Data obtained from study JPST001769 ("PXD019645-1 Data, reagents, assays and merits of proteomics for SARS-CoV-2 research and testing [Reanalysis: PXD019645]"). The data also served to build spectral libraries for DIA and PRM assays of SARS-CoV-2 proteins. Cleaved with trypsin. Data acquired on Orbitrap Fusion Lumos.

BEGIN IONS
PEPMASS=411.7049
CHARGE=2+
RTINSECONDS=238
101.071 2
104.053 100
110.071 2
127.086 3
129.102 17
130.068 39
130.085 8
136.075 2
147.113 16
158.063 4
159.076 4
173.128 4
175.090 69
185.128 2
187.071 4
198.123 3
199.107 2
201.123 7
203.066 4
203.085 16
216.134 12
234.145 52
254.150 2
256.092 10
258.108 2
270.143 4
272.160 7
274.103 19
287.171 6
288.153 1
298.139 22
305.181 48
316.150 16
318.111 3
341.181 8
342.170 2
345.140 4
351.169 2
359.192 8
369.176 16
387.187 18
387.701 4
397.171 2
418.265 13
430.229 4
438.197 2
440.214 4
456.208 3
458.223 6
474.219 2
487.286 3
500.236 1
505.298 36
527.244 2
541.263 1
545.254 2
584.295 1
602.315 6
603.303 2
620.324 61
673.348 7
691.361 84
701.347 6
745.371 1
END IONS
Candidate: MADSLASK [very strong]
Mods: none; Elemental formula: C33H59N9O13S; Share of listed intensity explained: 83%; Bond coverage: 7 of 7; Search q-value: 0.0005; Order taken from the database: none
What each peak is:
- 147.11: y1
- 234.15: y2
- 305.18: y3
- 418.27: y4
- 505.30: y5
- 620.32: y6
- 691.36: y7
- 203.09: b2
- 318.11: b3
- 129.10: y1-H2O
- 130.09: y1-NH3
- 216.13: y2-H2O
- 287.17: y3-H2O
- 288.15: y3-NH3
- 201.12: y4-NH3²⁺
- 487.29: y5-H2O
- 602.32: y6-H2O
- 603.30: y6-NH3
- 673.35: y7-H2O
- 175.09: a2
- 159.08: int(AS)
- 185.13: int(LA)
- 187.07: int(AD)
- 203.07: int(DS)
- 254.15: int(SLA-H2O)
- 256.09: int(ADS-H2O)
- 272.16: int(SLA)
- 274.10: int(ADS)
- 298.14: int(DSL-H2O)
- 316.15: int(DSL)
- 359.19: int(SLAS)
- 387.19: int(ADSL)
- 104.05: immonium M